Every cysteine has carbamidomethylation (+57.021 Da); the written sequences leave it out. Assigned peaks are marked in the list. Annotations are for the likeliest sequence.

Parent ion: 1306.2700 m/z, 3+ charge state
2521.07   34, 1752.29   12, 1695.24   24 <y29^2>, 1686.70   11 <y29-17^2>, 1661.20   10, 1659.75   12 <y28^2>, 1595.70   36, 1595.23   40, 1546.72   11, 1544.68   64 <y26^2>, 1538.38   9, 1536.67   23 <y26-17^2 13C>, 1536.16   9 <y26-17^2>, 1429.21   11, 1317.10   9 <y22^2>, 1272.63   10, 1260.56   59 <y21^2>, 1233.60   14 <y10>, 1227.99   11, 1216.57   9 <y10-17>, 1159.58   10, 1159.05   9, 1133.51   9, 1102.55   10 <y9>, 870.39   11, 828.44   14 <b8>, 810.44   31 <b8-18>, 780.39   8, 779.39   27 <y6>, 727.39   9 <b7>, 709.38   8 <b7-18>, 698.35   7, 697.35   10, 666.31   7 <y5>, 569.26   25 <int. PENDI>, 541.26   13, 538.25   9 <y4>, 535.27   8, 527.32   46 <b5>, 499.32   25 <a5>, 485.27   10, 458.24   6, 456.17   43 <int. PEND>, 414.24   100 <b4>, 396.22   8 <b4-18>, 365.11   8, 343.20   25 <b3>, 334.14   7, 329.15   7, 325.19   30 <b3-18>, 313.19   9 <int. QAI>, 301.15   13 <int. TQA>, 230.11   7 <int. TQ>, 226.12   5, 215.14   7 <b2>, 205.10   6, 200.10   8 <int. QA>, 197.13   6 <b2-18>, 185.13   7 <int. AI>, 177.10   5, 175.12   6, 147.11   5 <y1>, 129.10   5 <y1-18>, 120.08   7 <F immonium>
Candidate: LTQAIAETPENDIPETEVEDDEGWMSHVLQFEDK as its M+1 isotope
Reliability: strong, 90%
Next best: n/a
Modified residues: none | Share of listed intensity explained: 69% | Backbone bonds with an ion: 15 of 33 | From protein: Spliceosome-associated protein CWC27 homolog (CWC27, Q6UX04) | Measured neutral mass: 3915.788 Da (M+1 peak) | Stretches of unproven order: L1-T2, P9-D12, P14-W24, S26-V28, F31-D33

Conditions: Origin (species): Homo sapiens. Proteolytic enzyme: trypsin. Fragmented by HCD.